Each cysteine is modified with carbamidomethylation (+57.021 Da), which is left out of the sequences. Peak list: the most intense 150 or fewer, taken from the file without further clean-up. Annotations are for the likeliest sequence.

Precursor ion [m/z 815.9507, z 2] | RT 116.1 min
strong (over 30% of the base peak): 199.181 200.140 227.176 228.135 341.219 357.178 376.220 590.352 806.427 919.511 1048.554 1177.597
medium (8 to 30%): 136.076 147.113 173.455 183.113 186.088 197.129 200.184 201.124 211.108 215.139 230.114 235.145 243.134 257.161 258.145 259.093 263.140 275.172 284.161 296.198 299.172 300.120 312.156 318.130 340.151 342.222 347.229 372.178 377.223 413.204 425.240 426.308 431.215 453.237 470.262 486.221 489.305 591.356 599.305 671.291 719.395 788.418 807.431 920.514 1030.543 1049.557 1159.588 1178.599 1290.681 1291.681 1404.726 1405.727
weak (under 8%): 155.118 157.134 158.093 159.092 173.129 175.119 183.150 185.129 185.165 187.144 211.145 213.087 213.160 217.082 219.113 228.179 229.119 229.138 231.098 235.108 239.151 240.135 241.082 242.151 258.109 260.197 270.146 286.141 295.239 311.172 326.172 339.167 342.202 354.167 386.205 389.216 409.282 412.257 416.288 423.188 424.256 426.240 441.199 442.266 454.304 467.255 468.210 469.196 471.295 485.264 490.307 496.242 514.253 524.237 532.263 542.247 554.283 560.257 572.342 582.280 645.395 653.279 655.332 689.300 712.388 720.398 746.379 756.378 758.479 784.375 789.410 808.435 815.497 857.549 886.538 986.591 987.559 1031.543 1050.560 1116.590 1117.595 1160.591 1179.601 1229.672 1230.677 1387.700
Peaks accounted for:
- 147.113: y1
- 275.172: y2
- 376.220: y3
- 489.305: y4
- 590.352: y5
- 719.395: y6
- 806.427: y7
- 919.511: y8
- 1048.554: y9
- 1177.597: y10
- 1290.681: y11
- 1404.726: y12
- 227.176: b2
- 341.219: b3
- 454.304: b4
- 712.388: b6
- 257.161: y2-H2O
- 258.145: y2-NH3
- 471.295: y4-H2O
- 572.342: y5-H2O
- 788.418: y7-H2O
- 1030.543: y9-H2O
- 1159.588: y10-H2O
- 1387.700: y12-NH3
- 199.181: a2
- 426.308: a4
- 173.129: int IS-CO
- 183.113: int IS-H2O
- 187.144: int TL-CO
- 197.129: int TL-H2O
- 200.140: int LN-CO
- 201.124: int IS
- 213.087: int ET-H2O
- 215.139: int TL
- 217.082: int SE
- 228.135: int LN
- 230.114: int TQ
- 231.098: int ET
- 241.082: int EE-H2O
- 243.134: int LE
- 259.093: int EE
- 300.120: int SET-H2O
- 318.130: int SET
- 339.167: int NLE-H2O
- 354.167: int LEE-H2O
- 357.178: int NLE
- 372.178: int LEE
- 431.215: int ISET
- 470.262: int LNLE
- 485.264: int LEEI
- 486.221: int NLEE
- 200.184: a2 isotope
- 228.179: b2 isotope
- 229.138: int LN isotope
- 342.222: b3 isotope
- 377.223: y3 isotope
- 490.307: y4 isotope
- 591.356: y5 isotope
- 720.398: y6 isotope
- 807.431: y7 isotope
- 808.435: y7 2nd isotope
- 920.514: y8 isotope
- 1031.543: y9-H2O isotope
- 1049.557: y9 isotope
- 1050.560: y9 2nd isotope
- 1160.591: y10-H2O isotope
- 1178.599: y10 isotope
- 1179.601: y10 2nd isotope
- 1291.681: y11 isotope
- 1405.727: y12 isotope
Suggested sequence: ILNLEEISETLTQK
Assignment confidence: 0.99
Alternatives: none
Calculated mass: 1629.8825 Da
Precursor error: +2.7 ppm
Intensity explained: 72%
Source protein: Peptidase, U32 family (HMPREF0397_1788, D5RF03)
Taxon: Fusobacterium nucleatum
Precursor neutral mass: 1629.887 Da
Another precursor seems to contribute: LKDM(ox)ELIELNEAFAAQSLGVIK (3+, m/z 816.78): y2 260.197, y4 416.288, b6 746.379, y8 815.497, y9 886.538

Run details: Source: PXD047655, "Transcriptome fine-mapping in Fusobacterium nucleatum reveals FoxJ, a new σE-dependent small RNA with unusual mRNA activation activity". The sample originates from Fusobacterium nucleatum subsp. nucleatum ATCC 23726. The sample: strain: ATCC 23726; material: cells; genome: NZ_CP028109.1. Peptides were produced with trypsin as the protease. Mass spectrometer: Orbitrap Fusion. Fragmentation method: HCD.